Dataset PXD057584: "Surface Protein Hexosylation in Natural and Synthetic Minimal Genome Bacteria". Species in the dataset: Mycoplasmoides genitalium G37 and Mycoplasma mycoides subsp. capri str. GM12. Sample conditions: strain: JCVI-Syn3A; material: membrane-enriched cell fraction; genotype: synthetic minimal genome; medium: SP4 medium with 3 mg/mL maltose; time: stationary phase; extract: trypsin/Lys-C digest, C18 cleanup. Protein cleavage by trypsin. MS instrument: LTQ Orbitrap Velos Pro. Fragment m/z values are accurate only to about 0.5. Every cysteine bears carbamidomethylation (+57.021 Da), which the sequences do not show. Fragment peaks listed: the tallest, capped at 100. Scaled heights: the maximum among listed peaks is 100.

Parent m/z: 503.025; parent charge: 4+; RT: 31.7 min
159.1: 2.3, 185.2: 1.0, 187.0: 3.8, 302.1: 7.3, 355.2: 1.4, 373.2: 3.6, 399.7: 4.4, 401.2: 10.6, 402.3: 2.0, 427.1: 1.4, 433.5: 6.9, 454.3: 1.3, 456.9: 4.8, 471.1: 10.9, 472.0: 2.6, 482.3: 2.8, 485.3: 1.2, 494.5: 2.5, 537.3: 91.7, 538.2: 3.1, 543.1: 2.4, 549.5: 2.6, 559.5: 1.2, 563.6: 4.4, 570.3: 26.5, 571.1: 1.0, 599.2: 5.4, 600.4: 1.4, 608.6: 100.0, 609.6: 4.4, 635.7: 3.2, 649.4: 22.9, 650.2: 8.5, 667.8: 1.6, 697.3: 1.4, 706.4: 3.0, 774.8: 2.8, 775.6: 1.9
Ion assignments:
- y8++, 456.9
- y12++, 649.4
- y15+++, 537.3
- y16+++, 570.3
- y17+++, 608.6
- b2+, 187.0
- b3+, 302.1
- b4+, 401.2
- b6+, 599.2
- b11++, 549.5
- b5-H2O+, 482.3
- a2+, 159.1
- y13+++ or b10++, 471.1
- b4+ isotope, 402.3
- b6+ isotope, 600.4
Top hit: DADVVVITAGRPQKPGETR 99%
Elemental formula: C85H145N27O29
Cleavages seen: 6 of 18
Protein match: L-lactate dehydrogenase (ldh, P62054)
Position in protein: 74-92
Precursor neutral mass: 2008.071 Da
Order not shown by the fragments: D1-A2, T8-R11, P12-R19